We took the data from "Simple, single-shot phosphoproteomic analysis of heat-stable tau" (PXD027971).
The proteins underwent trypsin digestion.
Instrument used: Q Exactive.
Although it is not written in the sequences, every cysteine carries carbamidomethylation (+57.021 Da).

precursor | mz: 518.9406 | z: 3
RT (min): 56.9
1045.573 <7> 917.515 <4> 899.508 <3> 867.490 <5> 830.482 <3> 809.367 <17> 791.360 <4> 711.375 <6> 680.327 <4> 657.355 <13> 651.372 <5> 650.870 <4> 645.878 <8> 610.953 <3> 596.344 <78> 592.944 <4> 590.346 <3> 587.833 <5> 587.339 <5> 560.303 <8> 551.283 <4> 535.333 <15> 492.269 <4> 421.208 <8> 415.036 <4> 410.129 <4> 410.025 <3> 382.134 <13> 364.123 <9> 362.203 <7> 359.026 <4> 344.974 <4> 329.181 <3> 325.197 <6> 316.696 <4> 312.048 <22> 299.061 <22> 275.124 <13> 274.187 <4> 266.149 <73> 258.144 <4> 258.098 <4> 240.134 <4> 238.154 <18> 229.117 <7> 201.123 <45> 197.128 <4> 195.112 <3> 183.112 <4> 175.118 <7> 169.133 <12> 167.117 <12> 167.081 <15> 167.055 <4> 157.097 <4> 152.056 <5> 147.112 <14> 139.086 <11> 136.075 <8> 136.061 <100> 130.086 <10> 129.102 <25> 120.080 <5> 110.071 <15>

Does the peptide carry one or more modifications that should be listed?
Yes, it is modified: phosphorylation on S1.

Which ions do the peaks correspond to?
{"y(1) +K": 147.112, "y(3) +SQ": 362.203, "y(5) +PT": 560.303, "y(6) +P": 657.355, "y(6)^2": 329.181, "y(8) +PL": 867.490, "y(11)^2 +PAR": 596.344, "y(12)^2 +V": 645.878, "b(3) +S(ph)PV": 364.123, "y(1)-H2O": 129.102, "y(1)-NH3": 130.086, "y(2)-NH3": 258.144, "y(11)-H2O^2": 587.339, "y(11)-NH3^2": 587.833, "b(2)-H3PO4": 167.081, "b(3)-H3PO4": 266.149, "int. PAR": 325.197, "int. PARPL": 535.333}

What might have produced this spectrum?
* S(ph)PVPARPLPPTSQK | confident, 99%

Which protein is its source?
LSM14A mRNA processing body assembly factor (Lsm14a, A0A0G2JUK2, Rattus norvegicus), residues 216 to 229; number of other genes with the same peptide: 1.

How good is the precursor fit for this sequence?
The m/z should be 518.9395 in theory, so the error is +2.1 ppm.

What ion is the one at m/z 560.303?
At m/z 560.303: y(5), corresponding to the last 5 residues (PTSQK), charge 1+.